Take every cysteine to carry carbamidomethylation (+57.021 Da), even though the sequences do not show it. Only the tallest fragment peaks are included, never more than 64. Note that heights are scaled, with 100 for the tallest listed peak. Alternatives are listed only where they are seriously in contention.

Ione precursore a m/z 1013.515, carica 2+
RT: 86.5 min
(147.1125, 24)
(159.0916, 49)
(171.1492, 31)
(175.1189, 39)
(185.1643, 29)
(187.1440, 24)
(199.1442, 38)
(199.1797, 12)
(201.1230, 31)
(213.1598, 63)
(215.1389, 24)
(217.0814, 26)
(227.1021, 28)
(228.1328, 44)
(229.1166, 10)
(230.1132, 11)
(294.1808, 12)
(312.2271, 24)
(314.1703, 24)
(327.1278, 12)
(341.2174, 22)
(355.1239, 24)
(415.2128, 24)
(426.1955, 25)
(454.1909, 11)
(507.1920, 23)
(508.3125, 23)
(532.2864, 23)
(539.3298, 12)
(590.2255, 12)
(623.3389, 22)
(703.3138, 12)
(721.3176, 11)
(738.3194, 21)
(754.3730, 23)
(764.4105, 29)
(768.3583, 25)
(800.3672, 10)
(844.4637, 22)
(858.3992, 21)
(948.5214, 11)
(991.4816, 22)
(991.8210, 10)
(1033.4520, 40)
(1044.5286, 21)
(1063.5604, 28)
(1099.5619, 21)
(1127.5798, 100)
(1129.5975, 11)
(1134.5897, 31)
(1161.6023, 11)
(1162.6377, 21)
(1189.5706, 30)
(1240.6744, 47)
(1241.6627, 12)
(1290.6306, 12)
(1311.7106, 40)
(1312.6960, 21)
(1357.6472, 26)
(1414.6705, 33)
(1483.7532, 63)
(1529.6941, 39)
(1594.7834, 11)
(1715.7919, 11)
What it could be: {"VVDTQGDALLPYMDTIFK": "99%"}
Modifications: none | Bond coverage: 11 of 17 | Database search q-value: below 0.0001 | Species: Nasonia vitripennis | Neutral mass: 2025.015 Da
Peak assignments: y1 at 147.1125, a2 at 171.1492, b2 at 199.1442, y2 at 294.1808, b3 at 314.1703, int(PYMD) at 507.1920, y4 at 508.3125, y5 at 623.3389, int(PYMDTI) at 721.3176, y6 at 754.3730, b8-H2O at 768.3583, y9 at 1127.5798, y10 at 1240.6744, y11 at 1311.7106, y13 at 1483.7532, y14-NH3 at 1594.7834

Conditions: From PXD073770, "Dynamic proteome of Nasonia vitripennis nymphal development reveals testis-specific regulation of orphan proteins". The sample comes from Nasonia vitripennis. Enzyme: trypsin. Instrument of acquisition: Q Exactive HF.